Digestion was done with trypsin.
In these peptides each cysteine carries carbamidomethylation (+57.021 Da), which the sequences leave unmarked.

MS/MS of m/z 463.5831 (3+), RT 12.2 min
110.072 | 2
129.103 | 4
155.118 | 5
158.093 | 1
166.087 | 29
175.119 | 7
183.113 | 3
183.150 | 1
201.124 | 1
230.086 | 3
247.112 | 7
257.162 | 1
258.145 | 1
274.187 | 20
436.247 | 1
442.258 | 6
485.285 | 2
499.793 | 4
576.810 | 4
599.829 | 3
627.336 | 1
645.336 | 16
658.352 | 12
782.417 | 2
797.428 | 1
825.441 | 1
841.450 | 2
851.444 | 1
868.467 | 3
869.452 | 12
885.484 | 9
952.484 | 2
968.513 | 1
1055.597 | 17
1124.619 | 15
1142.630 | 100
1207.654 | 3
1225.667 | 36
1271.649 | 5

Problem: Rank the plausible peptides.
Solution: VM[Oxidation]SGIARPGTEVR (0.99)

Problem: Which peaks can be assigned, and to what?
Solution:
158.093 y1-NH3
175.119 y1
183.113 b2-CH4SO
247.112 b2
257.162 y2-NH3
258.145 internal-SGI
274.187 y2
499.793 y9 2+
645.336 y12 2+
658.352 y6
797.428 y7-NH3
868.467 y8-NH3
885.484 y8
1055.597 y10
1124.619 y11-H2O
1142.630 y11
1225.667 y12-CH4SO
1271.649 y12-H2O

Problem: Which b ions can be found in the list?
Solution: b2.

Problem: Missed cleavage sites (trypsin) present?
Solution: Missed cleavages: none.

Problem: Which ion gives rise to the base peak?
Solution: The signal at m/z 1142.630 corresponds to y11, namely the last 11 residues (SGIARPGTEVR), charge 1+.

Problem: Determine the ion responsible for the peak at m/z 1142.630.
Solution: For m/z 1142.630, the assignment is y11: the last 11 residues (SGIARPGTEVR), charge 1+.